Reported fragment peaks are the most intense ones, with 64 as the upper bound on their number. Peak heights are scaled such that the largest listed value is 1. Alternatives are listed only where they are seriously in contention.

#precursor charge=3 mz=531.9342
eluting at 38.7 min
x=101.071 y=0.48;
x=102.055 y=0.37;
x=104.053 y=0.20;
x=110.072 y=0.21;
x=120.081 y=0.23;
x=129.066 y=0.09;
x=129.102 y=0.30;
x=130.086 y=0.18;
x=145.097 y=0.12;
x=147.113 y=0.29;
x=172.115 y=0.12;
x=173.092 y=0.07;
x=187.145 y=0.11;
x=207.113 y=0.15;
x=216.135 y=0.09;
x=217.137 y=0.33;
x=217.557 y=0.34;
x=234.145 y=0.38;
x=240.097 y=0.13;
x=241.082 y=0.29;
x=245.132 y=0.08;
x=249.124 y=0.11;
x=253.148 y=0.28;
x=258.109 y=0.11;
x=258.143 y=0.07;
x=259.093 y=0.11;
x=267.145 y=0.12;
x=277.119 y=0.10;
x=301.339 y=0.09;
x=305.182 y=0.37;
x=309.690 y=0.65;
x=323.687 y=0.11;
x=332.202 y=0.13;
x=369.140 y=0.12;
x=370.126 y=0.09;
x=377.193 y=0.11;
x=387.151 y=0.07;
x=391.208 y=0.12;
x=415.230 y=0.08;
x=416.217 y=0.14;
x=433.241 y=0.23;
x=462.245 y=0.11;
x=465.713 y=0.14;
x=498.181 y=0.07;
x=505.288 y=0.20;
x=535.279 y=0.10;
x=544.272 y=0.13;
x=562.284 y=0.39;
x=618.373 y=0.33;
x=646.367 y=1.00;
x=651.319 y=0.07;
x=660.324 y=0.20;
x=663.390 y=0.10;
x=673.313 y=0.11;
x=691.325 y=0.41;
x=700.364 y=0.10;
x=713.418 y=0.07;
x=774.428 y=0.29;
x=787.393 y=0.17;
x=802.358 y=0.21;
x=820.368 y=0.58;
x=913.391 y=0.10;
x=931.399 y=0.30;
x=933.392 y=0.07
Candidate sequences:
- SFRAALQEEEQASK (0.99)
Monoisotopic mass: 1592.7794 Da | Share of listed intensity explained: 66% | Bonds covered: 11 of 13 | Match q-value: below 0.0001 | Taxon: Mus musculus | Measured neutral mass: 1592.781 Da
Interpreted peaks: 646.367 = b(6), 820.368 = y(7), 101.071 = immonium Q, 691.325 = y(6), 562.284 = y(5), 234.145 = y(2), 102.055 = immonium E, 305.182 = y(3), 618.373 = a(6), 129.102 = y(1)-H2O, 931.399 = y(8)-NH3, 774.428 = b(7), 241.082 = int(EE-H2O), 147.113 = y(1), 120.081 = immonium F, 433.241 = y(4), 802.358 = y(7)-H2O, 130.086 = y(1)-NH3, 207.113 = a(2), 416.217 = y(4)-NH3, 465.713 = y(8)-H2O(2+), 240.097 = int(QE-H2O), 544.272 = y(5)-H2O, 391.208 = b(3), 369.140 = int(QEE-H2O), 267.145 = b(5)(2+), 323.687 = b(6)(2+), 258.109 = int(QE), 673.313 = y(6)-H2O, 259.093 = int(EE), 462.245 = b(4), 216.135 = y(2)-H2O, 415.230 = y(4)-H2O, 258.143 = b(5)-H2O(2+), 387.151 = int(QEE)

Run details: This sample is of Mus musculus origin. The proteins underwent trypsin digestion. Which instrument and fragmentation? Q Exactive HF and HCD.